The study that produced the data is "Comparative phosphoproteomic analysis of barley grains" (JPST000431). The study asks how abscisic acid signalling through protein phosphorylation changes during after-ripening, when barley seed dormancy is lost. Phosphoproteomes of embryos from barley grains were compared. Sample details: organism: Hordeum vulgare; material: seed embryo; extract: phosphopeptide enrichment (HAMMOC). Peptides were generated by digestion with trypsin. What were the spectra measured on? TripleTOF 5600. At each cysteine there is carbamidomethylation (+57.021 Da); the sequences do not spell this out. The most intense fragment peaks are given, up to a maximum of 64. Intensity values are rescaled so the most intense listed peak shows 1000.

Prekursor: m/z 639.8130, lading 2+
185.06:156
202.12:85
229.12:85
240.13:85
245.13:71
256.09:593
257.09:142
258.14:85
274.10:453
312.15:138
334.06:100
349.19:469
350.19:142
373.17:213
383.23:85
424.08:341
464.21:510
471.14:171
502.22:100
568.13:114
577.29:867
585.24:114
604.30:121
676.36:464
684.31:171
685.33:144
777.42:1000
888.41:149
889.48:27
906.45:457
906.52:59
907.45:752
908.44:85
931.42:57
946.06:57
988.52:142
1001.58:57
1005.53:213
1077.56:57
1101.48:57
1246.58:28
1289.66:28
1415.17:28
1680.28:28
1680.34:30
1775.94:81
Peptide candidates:
* DSAVETVLDSSR 0.99
Mods: none
Chemical formula: C51H87N15O23
Calculated monoisotopic mass: 1277.6099 Da
Mass error: +1.2 ppm
Share of listed intensity explained: 57%
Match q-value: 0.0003
Precursor neutral mass: 1277.611 Da
Order taken from the database: D1-A3, D9-R12
Interpreted peaks:
- 464.21: y4+
- 577.29: y5+ +L
- 676.36: y6+ +V
- 777.42: y7+ +T
- 906.45: y8+ +E
- 1005.53: y9+ +V
- 274.10: b3+ +DSA
- 373.17: b4+ +V
- 502.22: b5+ +E
- 185.06: b2-H2O+
- 256.09: b3-H2O+
- 585.24: b6-H2O+
- 684.31: b7-H2O+
- 258.14: SAV internal